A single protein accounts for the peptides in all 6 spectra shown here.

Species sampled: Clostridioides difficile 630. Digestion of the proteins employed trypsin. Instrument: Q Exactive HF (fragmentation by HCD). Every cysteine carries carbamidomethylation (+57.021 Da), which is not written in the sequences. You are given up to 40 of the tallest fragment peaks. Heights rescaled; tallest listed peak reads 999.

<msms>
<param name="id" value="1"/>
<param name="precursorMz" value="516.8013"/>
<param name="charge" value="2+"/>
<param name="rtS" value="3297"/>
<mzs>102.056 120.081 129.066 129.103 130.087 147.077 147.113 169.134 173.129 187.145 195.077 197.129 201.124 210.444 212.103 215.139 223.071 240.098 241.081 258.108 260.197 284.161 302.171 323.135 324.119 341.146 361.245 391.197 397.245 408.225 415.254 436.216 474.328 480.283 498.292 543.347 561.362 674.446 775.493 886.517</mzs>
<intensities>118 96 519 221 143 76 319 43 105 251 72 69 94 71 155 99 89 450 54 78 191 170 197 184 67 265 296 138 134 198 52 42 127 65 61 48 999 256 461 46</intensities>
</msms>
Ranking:
1. EQTISLTLK, secure, 99%
Annotation: 147.11 (y1) | 260.20 (y2) | 361.25 (y3) | 474.33 (y4) | 561.36 (y5) | 674.45 (y6) | 775.49 (y7) | 258.11 (b2) | 129.10 (y1-H2O) | 130.09 (y1-NH3) | 543.35 (y5-H2O) | 240.10 (b2-H2O) | 241.08 (b2-NH3) | 341.15 (b3-H2O) | 102.06 (a1) | 173.13 (int IS-CO) | 187.15 (int TI-CO) | 197.13 (int TI-H2O) | 201.12 (int IS) | 215.14 (int TI) | 284.16 (int TIS-H2O) | 302.17 (int TIS) | 415.25 (int TISL)

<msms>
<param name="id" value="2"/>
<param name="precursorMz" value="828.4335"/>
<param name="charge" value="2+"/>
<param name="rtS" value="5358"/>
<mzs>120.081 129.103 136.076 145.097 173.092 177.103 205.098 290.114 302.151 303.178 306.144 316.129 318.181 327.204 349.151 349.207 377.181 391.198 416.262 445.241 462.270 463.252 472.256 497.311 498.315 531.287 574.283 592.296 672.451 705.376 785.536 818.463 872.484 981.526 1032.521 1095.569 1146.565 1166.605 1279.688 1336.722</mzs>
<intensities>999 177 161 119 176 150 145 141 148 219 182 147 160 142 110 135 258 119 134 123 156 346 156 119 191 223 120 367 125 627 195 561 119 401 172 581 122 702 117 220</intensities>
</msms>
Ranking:
1. ATFGLANYILENTTK, secure, 99%
Annotation: 349.21 (y3) | 463.25 (y4) | 592.30 (y5) | 705.38 (y6) | 818.46 (y7) | 981.53 (y8) | 1095.57 (y9) | 1166.61 (y10) | 1279.69 (y11) | 1336.72 (y12) | 173.09 (b2) | 377.18 (b4) | 129.10 (y1-H2O) | 445.24 (y4-H2O) | 574.28 (y5-H2O) | 302.15 (b3-H2O) | 472.26 (b5-H2O) | 145.10 (a2) | 177.10 (int FG-CO) | 205.10 (int FG) | 306.14 (int TFG) | 318.18 (int FGL) | 349.15 (int ANY) | 391.20 (int NYI) | 120.08 (imm(F)) | 136.08 (imm(Y))

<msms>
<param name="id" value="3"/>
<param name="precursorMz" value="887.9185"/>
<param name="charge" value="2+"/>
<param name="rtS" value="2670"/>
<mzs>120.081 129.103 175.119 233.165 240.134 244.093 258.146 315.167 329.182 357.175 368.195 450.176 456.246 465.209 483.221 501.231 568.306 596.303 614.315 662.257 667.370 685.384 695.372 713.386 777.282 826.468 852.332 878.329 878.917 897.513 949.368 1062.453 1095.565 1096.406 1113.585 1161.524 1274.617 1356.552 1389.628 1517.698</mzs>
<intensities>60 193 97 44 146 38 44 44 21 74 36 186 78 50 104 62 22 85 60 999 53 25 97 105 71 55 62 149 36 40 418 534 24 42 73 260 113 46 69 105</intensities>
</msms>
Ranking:
1. EKGADLVIATDPDCDR, secure, 99%
Annotation: 175.12 (y1) | 450.18 (y3) | 662.26 (y5) | 777.28 (y6) | 878.33 (y7) | 949.37 (y8) | 1062.45 (y9) | 1161.52 (y10) | 1274.62 (y11) | 1389.63 (y12) | 1517.70 (y14) | 258.15 (b2) | 315.17 (b3) | 501.23 (b5) | 614.32 (b6) | 713.39 (b7) | 826.47 (b8) | 897.51 (b9) | 1113.59 (b11) | 240.13 (b2-H2O) | 368.20 (b4-H2O) | 483.22 (b5-H2O) | 596.30 (b6-H2O) | 695.37 (b7-H2O) | 1095.57 (b11-H2O) | 878.92 (precursor-H2O^2) | 244.09 (int GAD) | 357.18 (int GADL)

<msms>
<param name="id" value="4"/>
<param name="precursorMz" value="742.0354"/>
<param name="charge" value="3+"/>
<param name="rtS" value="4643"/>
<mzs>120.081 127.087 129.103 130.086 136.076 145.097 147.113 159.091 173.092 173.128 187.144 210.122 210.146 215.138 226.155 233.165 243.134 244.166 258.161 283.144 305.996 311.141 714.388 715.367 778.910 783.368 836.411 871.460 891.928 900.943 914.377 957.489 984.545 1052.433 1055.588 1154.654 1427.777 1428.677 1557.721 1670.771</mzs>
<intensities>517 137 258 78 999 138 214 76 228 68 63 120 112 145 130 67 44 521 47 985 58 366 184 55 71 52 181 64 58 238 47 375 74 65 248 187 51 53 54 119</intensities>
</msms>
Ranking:
1. YFLEDESWVAIRPSGTEPK, secure, 99%
Annotation: 147.11 (y1) | 244.17 (y2) | 715.37 (y7) | 871.46 (y8) | 984.55 (y9) | 1055.59 (y10) | 1154.65 (y11) | 1427.78 (y13) | 714.39 (y13^2) | 778.91 (y14^2) | 836.41 (y15^2) | 900.94 (y16^2) | 957.49 (y17^2) | 311.14 (b2) | 129.10 (y1-H2O) | 130.09 (y1-NH3) | 226.16 (y2-H2O) | 891.93 (y16-H2O^2) | 1052.43 (b8-H2O) | 283.14 (a2) | 215.14 (int LE-CO) | 243.13 (int LE) | 120.08 (imm(F)) | 136.08 (imm(Y)) | 159.09 (imm(W))

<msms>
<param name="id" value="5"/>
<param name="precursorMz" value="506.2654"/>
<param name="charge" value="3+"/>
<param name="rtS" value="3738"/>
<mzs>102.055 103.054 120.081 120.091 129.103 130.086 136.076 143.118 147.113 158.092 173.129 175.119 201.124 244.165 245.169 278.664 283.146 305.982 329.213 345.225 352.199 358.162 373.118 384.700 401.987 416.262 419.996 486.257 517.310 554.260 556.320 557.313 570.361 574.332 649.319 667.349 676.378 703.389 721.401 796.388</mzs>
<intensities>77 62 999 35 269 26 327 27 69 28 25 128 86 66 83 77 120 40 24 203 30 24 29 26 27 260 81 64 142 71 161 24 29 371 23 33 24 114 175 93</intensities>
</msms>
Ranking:
1. FYKDLEFGTAGLR, secure, 99%
Annotation: 175.12 (y1) | 345.23 (y3) | 416.26 (y4) | 517.31 (y5) | 574.33 (y6) | 721.40 (y7) | 554.26 (b4) | 667.35 (b5) | 796.39 (b6) | 158.09 (y1-NH3) | 556.32 (y6-H2O) | 278.66 (y6-H2O^2) | 703.39 (y7-H2O) | 352.20 (y7-H2O^2) | 283.15 (a2) | 358.16 (int DLE) | 486.26 (int KDLE) | 102.06 (imm(E)) | 120.08 (imm(F)) | 136.08 (imm(Y))

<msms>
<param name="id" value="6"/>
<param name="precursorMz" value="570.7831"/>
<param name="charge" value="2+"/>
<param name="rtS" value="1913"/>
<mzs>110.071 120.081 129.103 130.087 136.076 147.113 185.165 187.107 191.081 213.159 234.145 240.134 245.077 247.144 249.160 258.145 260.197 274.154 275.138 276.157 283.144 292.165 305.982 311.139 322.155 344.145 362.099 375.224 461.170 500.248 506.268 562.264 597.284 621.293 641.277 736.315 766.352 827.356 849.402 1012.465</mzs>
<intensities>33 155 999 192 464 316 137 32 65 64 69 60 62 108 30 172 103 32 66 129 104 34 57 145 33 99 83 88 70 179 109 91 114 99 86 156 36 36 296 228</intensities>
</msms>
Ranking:
1. KYIDDMVEK, secure, 99%
Annotation: 147.11 (y1) | 276.16 (y2) | 375.22 (y3) | 506.27 (y4) | 621.29 (y5) | 736.32 (y6) | 849.40 (y7) | 1012.47 (y8) | 292.17 (b2) | 766.35 (b6) | 129.10 (y1-H2O) | 130.09 (y1-NH3) | 258.15 (y2-H2O) | 274.15 (b2-H2O) | 275.14 (b2-NH3) | 562.26 (precursor-NH3^2) | 344.15 (int IDD) | 362.10 (int DDM) | 461.17 (int DDMV) | 136.08 (imm(Y))

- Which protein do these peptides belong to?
  Phosphoglucomutase (pgm, Q186D0).

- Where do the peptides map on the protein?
  FYKDLEFGTAGLR (38-50), ATFGLANYILENTTK (68-82), EKGADLVIATDPDCDR (293-308), EQTISLTLK (456-464), YFLEDESWVAIRPSGTEPK (513-531), KYIDDMVEK (555-563).

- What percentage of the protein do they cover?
  Out of 565 residues, 81; that is 14%.